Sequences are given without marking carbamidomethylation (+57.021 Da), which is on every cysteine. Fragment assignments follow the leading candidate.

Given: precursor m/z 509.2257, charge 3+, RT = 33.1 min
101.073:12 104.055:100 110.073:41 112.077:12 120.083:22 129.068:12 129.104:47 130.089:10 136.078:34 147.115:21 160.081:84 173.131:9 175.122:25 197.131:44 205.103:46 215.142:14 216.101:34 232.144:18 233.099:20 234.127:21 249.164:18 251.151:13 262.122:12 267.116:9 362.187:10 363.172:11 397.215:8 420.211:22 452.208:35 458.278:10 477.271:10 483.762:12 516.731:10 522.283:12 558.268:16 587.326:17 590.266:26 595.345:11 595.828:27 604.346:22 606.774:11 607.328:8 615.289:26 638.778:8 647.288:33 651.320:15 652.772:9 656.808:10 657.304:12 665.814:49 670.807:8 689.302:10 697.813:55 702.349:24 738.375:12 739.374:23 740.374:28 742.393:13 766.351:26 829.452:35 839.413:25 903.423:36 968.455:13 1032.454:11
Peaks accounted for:
104.055 → M immonium
110.073 → H immonium
120.083 → F immonium
175.122 → y_1
205.103 → a_2
233.099 → b_2
363.172 → int TNF
420.211 → y_7-CH4SO^2
452.208 → y_7^2
458.278 → y_4-CH4SO
516.731 → y_8^2
558.268 → y_9-CH4SO^2
587.326 → y_5-CH4SO
590.266 → y_9^2
615.289 → y_10-CH4SO^2
638.778 → y_10-NH3^2
647.288 → y_10^2
651.320 → y_5
665.814 → y_11-CH4SO^2
689.302 → y_11-NH3^2
697.813 → y_11^2
702.349 → y_6-CH4SO
766.351 → y_6
839.413 → y_7-CH4SO
968.455 → y_8-CH4SO
1032.454 → y_8
Candidate peptides:
* MTNFEHDESIM(ox)R [very high, 99%]
Calculated monoisotopic mass: 1524.6337 Da | Matched intensity: 49% | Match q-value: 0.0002 | From protein: GTPase Obg (obgE, A0AAW9JWZ7) | Residues: 388-399

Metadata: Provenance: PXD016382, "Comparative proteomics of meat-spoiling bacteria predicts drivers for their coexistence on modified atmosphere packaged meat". Experimental condition: material: bacterial cells; medium: meat simulation medium; time: exponential growth phase. Enzyme: trypsin. Instrument: Q Exactive HF-X; fragmentation: HCD.